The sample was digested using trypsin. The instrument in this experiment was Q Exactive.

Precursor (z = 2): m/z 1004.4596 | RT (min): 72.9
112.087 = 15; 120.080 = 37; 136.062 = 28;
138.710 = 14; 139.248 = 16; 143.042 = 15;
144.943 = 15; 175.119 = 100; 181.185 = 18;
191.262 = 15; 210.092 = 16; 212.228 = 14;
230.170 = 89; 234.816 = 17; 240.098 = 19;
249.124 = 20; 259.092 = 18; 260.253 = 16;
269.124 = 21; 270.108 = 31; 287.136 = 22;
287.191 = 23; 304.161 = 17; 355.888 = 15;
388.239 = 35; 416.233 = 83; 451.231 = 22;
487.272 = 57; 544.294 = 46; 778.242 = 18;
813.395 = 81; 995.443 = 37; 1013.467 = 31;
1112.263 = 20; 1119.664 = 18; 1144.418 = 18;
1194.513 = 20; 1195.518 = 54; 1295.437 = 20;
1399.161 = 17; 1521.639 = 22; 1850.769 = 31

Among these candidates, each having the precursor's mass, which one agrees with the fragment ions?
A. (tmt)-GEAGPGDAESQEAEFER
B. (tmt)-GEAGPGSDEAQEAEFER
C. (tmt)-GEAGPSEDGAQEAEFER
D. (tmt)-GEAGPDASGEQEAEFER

Choice A, (tmt)-GEAGPGDAESQEAEFER. Count of matched b and y ions: 12 for A, 8 for B, 8 for C and 8 for D.

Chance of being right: 99%
Assignments: 112.087 = imm(R-NH3), 120.080 = imm(F), 175.119 = y1, 230.170 = tag ion, 270.108 = internal PGD, 287.136 = y2-NH3, 287.191 = b1, 304.161 = y2, 388.239 = a2, 416.233 = b2, 451.231 = y3, 487.272 = b3, 544.294 = b4, 813.395 = b7, 995.443 = y8, 1013.467 = b9, 1195.518 = y10, 1521.639 = y14